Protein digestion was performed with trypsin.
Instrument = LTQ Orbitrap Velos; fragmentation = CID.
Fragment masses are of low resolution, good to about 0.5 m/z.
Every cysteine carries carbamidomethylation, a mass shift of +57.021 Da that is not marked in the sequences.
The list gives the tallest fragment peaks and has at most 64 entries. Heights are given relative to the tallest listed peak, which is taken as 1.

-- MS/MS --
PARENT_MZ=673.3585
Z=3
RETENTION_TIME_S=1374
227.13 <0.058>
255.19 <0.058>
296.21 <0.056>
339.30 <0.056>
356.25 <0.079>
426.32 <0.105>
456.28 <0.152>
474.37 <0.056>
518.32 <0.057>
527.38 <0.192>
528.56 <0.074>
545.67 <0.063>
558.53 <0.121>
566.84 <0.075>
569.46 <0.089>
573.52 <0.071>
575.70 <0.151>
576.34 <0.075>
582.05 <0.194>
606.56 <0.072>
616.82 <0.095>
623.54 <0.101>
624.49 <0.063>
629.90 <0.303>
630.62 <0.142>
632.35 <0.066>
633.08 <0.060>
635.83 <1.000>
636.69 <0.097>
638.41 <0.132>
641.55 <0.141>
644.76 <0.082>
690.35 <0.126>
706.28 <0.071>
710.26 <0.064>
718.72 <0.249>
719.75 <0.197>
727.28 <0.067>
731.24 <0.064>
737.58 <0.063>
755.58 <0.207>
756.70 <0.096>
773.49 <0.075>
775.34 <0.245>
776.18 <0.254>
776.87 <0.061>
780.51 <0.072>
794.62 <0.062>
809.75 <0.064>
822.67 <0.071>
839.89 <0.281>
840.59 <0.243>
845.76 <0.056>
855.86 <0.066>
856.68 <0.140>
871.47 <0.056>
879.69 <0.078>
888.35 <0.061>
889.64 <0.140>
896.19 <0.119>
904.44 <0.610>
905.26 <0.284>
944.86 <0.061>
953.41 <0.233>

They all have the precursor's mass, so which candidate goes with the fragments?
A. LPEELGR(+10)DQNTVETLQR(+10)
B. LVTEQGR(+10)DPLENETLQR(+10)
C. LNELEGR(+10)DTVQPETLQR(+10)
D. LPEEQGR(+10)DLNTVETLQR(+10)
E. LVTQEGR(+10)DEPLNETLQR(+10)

A = LPEELGR(+10)DQNTVETLQR(+10). Series b and y, matched ions: 12 for A, 5 for B, 9 for C, 10 for D and 5 for E.

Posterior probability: 0.99
Assignments:
  296.21 y2-NH3
  426.32 y3
  527.38 y4
  528.56 y4 13C
  582.05 b10(2+)
  623.54 b11-H2O(2+)
  629.90 y16-H2O(3+)
  632.35 b11(2+)
  635.83 y16(3+)
  638.41 y5-H2O
  690.35 y11(2+)
  755.58 y6
  756.70 y6 13C
  775.34 y13(2+)
  839.89 y14(2+)
  856.68 y7
  904.44 y15(2+)